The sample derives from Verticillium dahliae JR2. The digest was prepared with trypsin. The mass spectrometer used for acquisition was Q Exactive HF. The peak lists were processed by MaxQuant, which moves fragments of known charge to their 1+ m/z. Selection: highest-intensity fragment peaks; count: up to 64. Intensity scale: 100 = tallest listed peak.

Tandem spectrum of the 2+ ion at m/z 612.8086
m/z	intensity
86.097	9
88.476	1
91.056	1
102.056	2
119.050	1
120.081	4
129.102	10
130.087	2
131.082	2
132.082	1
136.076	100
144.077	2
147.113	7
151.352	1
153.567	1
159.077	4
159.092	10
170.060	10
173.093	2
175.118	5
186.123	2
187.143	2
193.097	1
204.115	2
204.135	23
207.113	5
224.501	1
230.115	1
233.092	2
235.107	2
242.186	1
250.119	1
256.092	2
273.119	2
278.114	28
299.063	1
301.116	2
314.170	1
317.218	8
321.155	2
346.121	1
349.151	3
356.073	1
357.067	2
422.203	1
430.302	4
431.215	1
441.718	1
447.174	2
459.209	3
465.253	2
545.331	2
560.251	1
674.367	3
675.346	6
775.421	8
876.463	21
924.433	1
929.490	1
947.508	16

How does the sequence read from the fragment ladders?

A precursor at m/z 612.8086 with charge 2+ means a neutral mass of 1223.603 Da.

y series, reading in from the C-terminus, initial value water plus a proton (19.018):
y1 147.113: +128.095 = K
y2 204.135: +57.022 = G
y3 317.218: +113.083 = L/I
y4 430.302: +113.084 = L/I
y5 545.331: +115.029 = D
y6 674.367: +129.036 = E
y7 775.421: +101.054 = T
y8 876.463: +101.042 = T
y9 947.508: +71.045 = A
Between the last y ion and the whole peptide (MH+): 277.10 = possibly N + Y (order not shown)

Series: b; read from: N-terminus; start: a proton (1.007):
b 278.114: +277.107 = possibly N + Y (order not shown)
b 349.151: +71.037 = A

These steps get as far as <gap 277.107>ATTEDLLGK, leaving the gaps open. Each L may be isoleucine.

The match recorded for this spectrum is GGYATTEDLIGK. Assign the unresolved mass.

277.107: GGY, 277.106 by calculation
The whole peptide comes to 1223.603 Da, against 1223.603 measured.

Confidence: confident, 99%
Ions assigned:
86.10,immonium L/I
102.06,immonium E
129.10,y1-18
130.09,y1-17
136.08,immonium Y
147.11,y1
173.09,internal-AT
186.12,y2-18
204.14,y2
207.11,internal-YA-28
235.11,internal-YA
250.12,a3
278.11,b3
317.22,y3
321.16,a4
349.15,b4
430.30,y4
447.17,internal-TTED
459.21,internal-TEDL
465.25,y9-18(2+)
545.33,y5
674.37,y6
775.42,y7
876.46,y8
929.49,y9-18
947.51,y9